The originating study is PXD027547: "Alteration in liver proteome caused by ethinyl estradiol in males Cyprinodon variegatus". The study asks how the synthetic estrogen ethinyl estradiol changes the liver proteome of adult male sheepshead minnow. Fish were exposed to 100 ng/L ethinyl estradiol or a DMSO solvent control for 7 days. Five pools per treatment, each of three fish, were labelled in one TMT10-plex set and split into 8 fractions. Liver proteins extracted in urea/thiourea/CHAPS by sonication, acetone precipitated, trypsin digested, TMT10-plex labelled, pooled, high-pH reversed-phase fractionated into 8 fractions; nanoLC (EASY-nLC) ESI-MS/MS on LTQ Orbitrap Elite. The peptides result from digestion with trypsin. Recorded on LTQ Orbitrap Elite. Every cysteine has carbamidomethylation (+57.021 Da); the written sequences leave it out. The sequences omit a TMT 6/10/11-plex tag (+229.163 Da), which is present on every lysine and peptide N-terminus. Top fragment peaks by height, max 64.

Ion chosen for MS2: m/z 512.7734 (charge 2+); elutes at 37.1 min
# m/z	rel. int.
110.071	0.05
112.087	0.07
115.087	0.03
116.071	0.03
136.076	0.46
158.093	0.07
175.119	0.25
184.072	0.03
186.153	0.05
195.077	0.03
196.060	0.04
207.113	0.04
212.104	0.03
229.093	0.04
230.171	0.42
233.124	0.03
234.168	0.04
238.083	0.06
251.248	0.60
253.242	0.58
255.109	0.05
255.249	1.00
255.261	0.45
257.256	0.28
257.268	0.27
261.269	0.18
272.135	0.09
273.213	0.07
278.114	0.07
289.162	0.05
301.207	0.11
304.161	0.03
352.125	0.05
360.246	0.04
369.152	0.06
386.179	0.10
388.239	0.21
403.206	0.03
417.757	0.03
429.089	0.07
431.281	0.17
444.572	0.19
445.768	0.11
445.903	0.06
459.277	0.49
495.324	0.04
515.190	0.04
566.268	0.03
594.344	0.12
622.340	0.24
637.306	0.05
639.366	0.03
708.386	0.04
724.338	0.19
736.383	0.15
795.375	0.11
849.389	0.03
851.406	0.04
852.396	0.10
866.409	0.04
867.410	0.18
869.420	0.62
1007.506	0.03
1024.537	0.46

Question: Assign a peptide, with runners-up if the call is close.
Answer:
1. ASAYNNR [firm]

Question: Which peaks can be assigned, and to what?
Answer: 112.09 is imm R-NH3; 136.08 is imm Y; 158.09 is y1-NH3; 175.12 is y1; 230.17 is whole tag; 272.14 is y2-NH3; 273.21 is a1; 289.16 is y2; 301.21 is b1; 360.25 is a2; 386.18 is y3-NH3; 388.24 is b2; 403.21 is y3; 431.28 is a3; 459.28 is b3; 566.27 is y4; 594.34 is a4; 622.34 is b4; 637.31 is y5; 708.39 is a5; 724.34 is y6; 736.38 is b5; 1024.54 is parent

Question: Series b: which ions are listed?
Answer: b1, b2, b3, b4 and b5.